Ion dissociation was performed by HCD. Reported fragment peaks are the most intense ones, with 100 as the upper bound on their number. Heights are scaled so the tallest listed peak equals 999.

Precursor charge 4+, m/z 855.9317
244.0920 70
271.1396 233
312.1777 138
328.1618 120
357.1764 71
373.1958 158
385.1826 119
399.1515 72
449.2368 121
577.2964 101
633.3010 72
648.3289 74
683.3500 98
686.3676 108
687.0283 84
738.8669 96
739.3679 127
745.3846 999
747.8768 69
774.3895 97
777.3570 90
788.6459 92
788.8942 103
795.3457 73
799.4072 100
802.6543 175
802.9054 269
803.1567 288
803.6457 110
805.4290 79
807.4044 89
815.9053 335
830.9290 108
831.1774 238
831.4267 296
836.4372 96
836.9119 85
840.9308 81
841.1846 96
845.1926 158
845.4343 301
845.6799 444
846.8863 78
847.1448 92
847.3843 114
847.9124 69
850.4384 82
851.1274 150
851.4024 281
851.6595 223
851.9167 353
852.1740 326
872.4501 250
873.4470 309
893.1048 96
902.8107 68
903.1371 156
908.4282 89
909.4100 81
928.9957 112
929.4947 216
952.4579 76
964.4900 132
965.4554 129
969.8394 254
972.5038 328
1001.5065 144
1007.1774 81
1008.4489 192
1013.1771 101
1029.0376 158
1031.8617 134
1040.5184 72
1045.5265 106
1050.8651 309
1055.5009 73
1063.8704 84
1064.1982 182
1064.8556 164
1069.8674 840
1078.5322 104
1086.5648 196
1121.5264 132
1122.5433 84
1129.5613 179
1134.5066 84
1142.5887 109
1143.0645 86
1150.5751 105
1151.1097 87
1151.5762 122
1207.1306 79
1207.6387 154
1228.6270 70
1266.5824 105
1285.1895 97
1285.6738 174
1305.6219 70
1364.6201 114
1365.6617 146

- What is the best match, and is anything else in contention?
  {"[Carbamyl]-GLGGGEGGSHGVIQDLSILHQHVQQQPAQHHR": "very strong, 99%"}

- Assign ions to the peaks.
  244.0920 is internal QD | 271.1396 is b3 | 312.1777 is y2 | 328.1618 is b4 | 357.1764 is internal IQD | 373.1958 is y6²⁺ | 385.1826 is b5 | 449.2368 is y3 | 577.2964 is y4 | 648.3289 is y5 | 683.3500 is y11²⁺ | 686.3676 is y17³⁺ | 738.8669 is y12-NH3²⁺ | 739.3679 is b16²⁺ | 745.3846 is y6 | 802.6543 is y30⁴⁺ | 802.9054 is y30⁴⁺+i | 803.1567 is y30⁴⁺+2i | 807.4044 is b24³⁺ | 815.9053 is y13²⁺ | 830.9290 is y31⁴⁺ | 831.1774 is y31⁴⁺+i | 831.4267 is y31⁴⁺+2i | 851.6595 is prec-NH3⁴⁺ | 851.9167 is prec-NH3⁴⁺+i | 852.1740 is prec-NH3⁴⁺+2i | 872.4501 is y14²⁺ | 873.4470 is y7 | 902.8107 is y23³⁺ | 903.1371 is y23³⁺+i | 928.9957 is y15²⁺ | 929.4947 is y15²⁺+i | 964.4900 is b20²⁺ | 969.8394 is y26³⁺ | 972.5038 is y16²⁺ | 1001.5065 is y8 | 1008.4489 is b12 | 1029.0376 is y17²⁺ | 1031.8617 is y28³⁺ | 1050.8651 is y29³⁺ | 1069.8674 is y30³⁺ | 1086.5648 is y18²⁺ | 1121.5264 is b13 | 1129.5613 is y9 | 1150.5751 is y19²⁺ | 1207.1306 is y20²⁺ | 1207.6387 is y20²⁺+i | 1228.6270 is y10 | 1285.1895 is y22²⁺ | 1364.6201 is b15